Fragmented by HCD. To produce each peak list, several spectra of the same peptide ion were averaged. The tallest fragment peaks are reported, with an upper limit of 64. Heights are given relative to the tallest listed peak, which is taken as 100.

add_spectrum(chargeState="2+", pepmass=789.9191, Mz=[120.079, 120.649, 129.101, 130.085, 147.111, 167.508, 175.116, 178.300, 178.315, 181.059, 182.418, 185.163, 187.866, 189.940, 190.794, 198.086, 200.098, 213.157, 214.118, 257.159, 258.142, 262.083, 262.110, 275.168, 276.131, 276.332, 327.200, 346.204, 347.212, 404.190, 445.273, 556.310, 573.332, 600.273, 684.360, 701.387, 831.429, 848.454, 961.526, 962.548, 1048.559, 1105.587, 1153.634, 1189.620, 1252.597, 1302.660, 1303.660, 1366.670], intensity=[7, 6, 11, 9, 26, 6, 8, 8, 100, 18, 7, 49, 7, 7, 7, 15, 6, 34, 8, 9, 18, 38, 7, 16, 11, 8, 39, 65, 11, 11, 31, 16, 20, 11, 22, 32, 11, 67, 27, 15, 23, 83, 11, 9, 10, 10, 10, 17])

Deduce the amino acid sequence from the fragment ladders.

The neutral mass of the precursor (m/z 789.9191, 2+) is 1577.824 Da.

Reading from the C-terminal end, the y series starts at water plus a proton (19.018):
y1 147.111: +128.093 = K
y2 275.168: +128.057 = Q
y3 346.204: +71.036 = A
y4 445.273: +99.069 = V
y5 573.332: +128.059 = Q
y6 701.387: +128.055 = Q
y7 848.454: +147.067 = F
y8 961.526: +113.072 = L/I
y9 1048.559: +87.033 = S
y10 1105.587: +57.028 = G
y12 1366.670: +261.083 = a gap consistent with M(+15.99) + N
What is left from the last y ion to MH+: 212.16 = a gap consistent with L/I + V

Reading from the N-terminal end, the b series starts at a proton (1.007):
b2 213.157: +212.150 = a gap consistent with L/I + V
b3 327.200: +114.043 = N

b 327.200 plus y 1105.587 differs from the neutral mass plus two protons by 147.05 = M(+15.99)

Together the steps give (212.150 Da)NM[Oxidation]GSLFQQVAQK, with each open stretch written as its mass. L stands for leucine or isoleucine, which have the same mass.

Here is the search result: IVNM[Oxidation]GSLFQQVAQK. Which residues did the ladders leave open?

IV weighs 212.152, for the gap of 212.150.
Whole peptide: calculated 1577.824 Da, measured 1577.824.

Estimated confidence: 0.99
Assignments: immonium F (120.079); y1-18 (129.101); y1-17 (130.085); y1 (147.111); a2 (185.163); int. AQ (200.098); b2 (213.157); int. VN (214.118); y2-18 (257.159); y2-17 (258.142); int. NM[Oxidation] (262.083); y2 (275.168); int. FQ (276.131); b3 (327.200); y3 (346.204); y3 isotope (347.212); int. FQQ (404.190); y4 (445.273); y5-17 (556.310); y5 (573.332); b6-18 (600.273); y6-17 (684.360); y6 (701.387); y7-17 (831.429); y7 (848.454); y8 (961.526); y9 (1048.559); y10 (1105.587); y12-64 (1302.660); y12-64 isotope (1303.660); y12 (1366.670)